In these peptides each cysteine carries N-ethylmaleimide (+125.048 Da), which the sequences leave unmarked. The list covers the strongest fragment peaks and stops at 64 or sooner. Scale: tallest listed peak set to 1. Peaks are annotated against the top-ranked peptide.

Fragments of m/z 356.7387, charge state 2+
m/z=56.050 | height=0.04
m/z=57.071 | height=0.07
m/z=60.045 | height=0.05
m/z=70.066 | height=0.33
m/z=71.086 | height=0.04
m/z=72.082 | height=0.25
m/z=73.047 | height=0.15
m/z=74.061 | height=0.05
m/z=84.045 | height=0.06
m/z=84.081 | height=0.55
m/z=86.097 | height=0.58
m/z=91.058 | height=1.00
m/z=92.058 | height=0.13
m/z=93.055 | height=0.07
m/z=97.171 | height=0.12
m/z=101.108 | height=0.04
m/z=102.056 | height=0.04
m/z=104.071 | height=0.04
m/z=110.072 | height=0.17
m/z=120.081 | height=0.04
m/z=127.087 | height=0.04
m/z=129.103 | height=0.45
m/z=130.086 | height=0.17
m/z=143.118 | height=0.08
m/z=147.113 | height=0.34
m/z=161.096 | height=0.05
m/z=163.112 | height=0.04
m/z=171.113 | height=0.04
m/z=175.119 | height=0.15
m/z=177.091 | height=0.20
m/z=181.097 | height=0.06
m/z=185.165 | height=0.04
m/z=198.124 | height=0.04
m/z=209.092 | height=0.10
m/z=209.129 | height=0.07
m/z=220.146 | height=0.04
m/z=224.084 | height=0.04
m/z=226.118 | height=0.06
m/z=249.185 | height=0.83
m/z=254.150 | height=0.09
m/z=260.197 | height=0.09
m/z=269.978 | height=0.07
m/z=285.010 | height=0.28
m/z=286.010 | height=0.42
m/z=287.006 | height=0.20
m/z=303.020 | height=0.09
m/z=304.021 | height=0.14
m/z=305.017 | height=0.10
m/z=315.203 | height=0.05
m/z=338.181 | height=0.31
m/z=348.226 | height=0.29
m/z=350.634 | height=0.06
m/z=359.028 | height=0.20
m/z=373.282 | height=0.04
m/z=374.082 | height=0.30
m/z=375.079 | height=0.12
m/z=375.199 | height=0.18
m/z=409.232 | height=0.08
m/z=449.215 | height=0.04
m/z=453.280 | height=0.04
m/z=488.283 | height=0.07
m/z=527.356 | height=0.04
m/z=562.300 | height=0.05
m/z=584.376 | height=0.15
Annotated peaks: 147.113: y1, 260.197: y2, 373.282: y3, 527.356: y5, 584.376: y6, 453.280: b5, 129.103: y1-H2O, 130.086: y1-NH3, 101.108: a1, 348.226: precursor-NH3++, 70.066: immonium P, 84.081: immonium K-NH3, 86.097: immonium L/I
Possible sequences: {"KGPGLLK": "98%"}
Mods: none | Elemental formula: C33H61N9O8 | Error: -2.1 ppm | Intensity explained: 31% | Cleavages seen: 5 of 6 | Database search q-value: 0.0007

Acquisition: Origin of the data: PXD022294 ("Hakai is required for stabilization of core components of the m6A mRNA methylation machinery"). Material from Drosophila melanogaster was analysed. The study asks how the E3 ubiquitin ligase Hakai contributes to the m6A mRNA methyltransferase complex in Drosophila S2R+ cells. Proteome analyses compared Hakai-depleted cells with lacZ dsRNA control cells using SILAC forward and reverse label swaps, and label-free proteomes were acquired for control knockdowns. Proteolysis was carried out with trypsin. These are HCD spectra acquired on Q Exactive Plus.